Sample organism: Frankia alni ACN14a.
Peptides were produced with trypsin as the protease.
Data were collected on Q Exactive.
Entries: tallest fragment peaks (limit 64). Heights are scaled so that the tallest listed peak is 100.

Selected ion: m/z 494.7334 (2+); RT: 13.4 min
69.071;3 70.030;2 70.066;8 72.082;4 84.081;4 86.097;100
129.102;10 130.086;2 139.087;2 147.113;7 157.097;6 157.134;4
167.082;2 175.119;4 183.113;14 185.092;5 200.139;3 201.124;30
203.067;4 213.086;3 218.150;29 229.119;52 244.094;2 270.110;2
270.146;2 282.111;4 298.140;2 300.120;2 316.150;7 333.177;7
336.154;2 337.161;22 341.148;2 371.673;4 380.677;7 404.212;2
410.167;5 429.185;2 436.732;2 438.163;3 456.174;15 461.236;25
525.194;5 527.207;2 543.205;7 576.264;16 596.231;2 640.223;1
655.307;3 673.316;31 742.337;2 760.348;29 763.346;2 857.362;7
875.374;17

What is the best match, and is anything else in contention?
1. IDSPDGADAK [very high]

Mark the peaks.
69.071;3 [unassigned] 70.030;2 [unassigned] 70.066;8 [P immonium] 72.082;4 [unassigned] 84.081;4 [K-NH3 immonium] 86.097;100 [L/I immonium]
129.102;10 [y1-H2O] 130.086;2 [y1-NH3] 139.087;2 [unassigned] 147.113;7 [y1] 157.097;6 [int. SP-CO] 157.134;4 [unassigned]
167.082;2 [int. SP-H2O] 175.119;4 [unassigned] 183.113;14 [unassigned] 185.092;5 [int. SP] 200.139;3 [y2-H2O] 201.124;30 [a2]
203.067;4 [int. DS] 213.086;3 [int. PD] 218.150;29 [y2] 229.119;52 [b2] 244.094;2 [int. DGA] 270.110;2 [int. PDG]
270.146;2 [unassigned] 282.111;4 [int. DSP-H2O] 298.140;2 [b3-H2O] 300.120;2 [int. DSP] 316.150;7 [b3] 333.177;7 [y3]
336.154;2 [unassigned] 337.161;22 [y7^2+] 341.148;2 [int. PDGA] 371.673;4 [y8-H2O^2+] 380.677;7 [y8^2+] 404.212;2 [y4]
410.167;5 [unassigned] 429.185;2 [y9-H2O^2+] 436.732;2 [unassigned] 438.163;3 [unassigned] 456.174;15 [int. PDGAD] 461.236;25 [y5]
525.194;5 [unassigned] 527.207;2 [int. PDGADA] 543.205;7 [unassigned] 576.264;16 [y6] 596.231;2 [unassigned] 640.223;1 [unassigned]
655.307;3 [y7-H2O] 673.316;31 [y7] 742.337;2 [y8-H2O] 760.348;29 [y8] 763.346;2 [unassigned] 857.362;7 [y9-H2O]
875.374;17 [y9]